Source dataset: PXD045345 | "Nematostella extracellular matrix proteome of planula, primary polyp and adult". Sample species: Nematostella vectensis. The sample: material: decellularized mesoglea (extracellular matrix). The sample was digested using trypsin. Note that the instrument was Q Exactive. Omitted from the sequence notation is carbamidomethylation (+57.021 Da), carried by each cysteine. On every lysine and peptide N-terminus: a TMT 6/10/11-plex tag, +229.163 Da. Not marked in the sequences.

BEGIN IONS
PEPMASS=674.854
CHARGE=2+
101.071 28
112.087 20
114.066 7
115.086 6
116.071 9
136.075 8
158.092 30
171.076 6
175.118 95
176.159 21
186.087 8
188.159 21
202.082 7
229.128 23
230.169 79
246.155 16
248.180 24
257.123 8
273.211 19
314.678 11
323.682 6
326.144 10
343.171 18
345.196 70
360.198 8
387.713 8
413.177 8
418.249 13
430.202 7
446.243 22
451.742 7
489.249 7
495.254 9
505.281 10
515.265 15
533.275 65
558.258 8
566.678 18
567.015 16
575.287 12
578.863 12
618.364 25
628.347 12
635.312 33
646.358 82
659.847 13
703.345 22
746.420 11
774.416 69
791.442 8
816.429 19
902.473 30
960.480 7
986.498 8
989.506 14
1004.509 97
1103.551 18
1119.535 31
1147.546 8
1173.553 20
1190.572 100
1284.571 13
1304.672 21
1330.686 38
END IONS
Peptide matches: {"DTSIQQSNAR": 0.99}
Modifications: only the fixed ones
Backbone bonds with an ion: 9 of 9
Protein match: Coiled-coil domain-containing protein 105 (NEMVEDRAFT_v1g195162, A7T0F2)
Protein's organism: Nematostella vectensis
Matched peaks:
mz,ion
101.071,imm. Q
112.087,imm. R-NH3
158.092,y1-NH3
175.118,y1
186.087,int NA
202.082,int SN
229.128,y2-NH3
230.169,cleaved tag
246.155,y2
257.123,int QQ
343.171,y3-NH3
345.196,b1
360.198,y3
418.249,a2
430.202,y4-NH3
446.243,b2
505.281,a3
515.265,b3-H2O
533.275,b3
558.258,y5-NH3
575.287,y5
618.364,a4
628.347,b4-H2O
646.358,b4
703.345,y6
746.420,a5
774.416,b5
816.429,y7
902.473,b6
986.498,y9-H2O
989.506,b7
1004.509,y9
1103.551,b8